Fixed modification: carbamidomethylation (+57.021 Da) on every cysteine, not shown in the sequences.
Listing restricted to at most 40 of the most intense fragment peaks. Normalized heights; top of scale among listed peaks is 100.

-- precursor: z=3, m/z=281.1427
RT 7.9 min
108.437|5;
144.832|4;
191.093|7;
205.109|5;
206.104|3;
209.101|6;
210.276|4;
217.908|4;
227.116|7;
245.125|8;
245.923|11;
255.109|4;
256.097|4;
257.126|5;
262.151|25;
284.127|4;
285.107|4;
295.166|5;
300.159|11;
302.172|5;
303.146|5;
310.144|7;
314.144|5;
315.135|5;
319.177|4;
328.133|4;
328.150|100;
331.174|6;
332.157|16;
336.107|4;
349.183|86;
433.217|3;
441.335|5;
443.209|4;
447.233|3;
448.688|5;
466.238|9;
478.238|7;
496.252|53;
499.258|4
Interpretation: HAHFSSR (probable, 95%)
Molecular formula: C36H52N14O10
Calculated mass: 840.3991 Da
Error: +8.5 ppm
Share of listed intensity explained: 67%
Backbone bonds with an ion: 4 of 6
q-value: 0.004
Protein: Unconventional myosin-Id (MYO1D, O94832)
Residues: 482-488
Organism: Homo sapiens
Order not fixed by the main ion series: H1-A2, S6-R7
Fragment matches: {"191.093": "b2-H2O", "209.101": "b2", "245.125": "y2-NH3", "262.151": "y2", "328.150": "b3-H2O", "331.174": "y3-H2O", "332.157": "y3-NH3", "349.183": "y3", "478.238": "y4-H2O", "496.252": "y4"}

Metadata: Taxonomy: Homo sapiens. Sample details: strain: FreeStyle 293-F; material: cells; treatment: vehicle (DMSO); time: 10 min. Proteins were digested with trypsin.